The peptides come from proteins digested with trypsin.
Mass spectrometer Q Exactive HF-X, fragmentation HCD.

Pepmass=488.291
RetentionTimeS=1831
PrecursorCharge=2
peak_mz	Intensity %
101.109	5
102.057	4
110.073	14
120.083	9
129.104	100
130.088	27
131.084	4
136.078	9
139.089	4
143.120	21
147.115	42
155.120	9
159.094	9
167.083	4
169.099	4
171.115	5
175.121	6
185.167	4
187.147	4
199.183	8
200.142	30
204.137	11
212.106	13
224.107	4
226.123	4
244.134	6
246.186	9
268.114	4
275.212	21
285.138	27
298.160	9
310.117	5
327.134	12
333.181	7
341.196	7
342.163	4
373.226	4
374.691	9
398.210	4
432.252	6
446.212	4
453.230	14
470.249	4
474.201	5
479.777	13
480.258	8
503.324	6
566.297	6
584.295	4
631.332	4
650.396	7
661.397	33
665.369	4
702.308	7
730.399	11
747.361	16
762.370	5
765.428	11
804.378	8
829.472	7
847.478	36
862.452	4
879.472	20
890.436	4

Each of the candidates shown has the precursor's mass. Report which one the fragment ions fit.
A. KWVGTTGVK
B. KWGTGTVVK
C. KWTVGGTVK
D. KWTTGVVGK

Select B (KWGTGTVVK).

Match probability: 99%
Matched peaks: 147.115 y1 +K, 246.186 y2 +V, 503.324 y5 +GTV, 661.397 y7 +GT, 847.478 y8 +W, 631.332 b6, 730.399 b7 +V, 829.472 b8 +V, 129.104 y1-18, 130.088 y1-17, 298.160 b2-17, 101.109 a1, 479.777 p-17^2+, 159.094 imm. W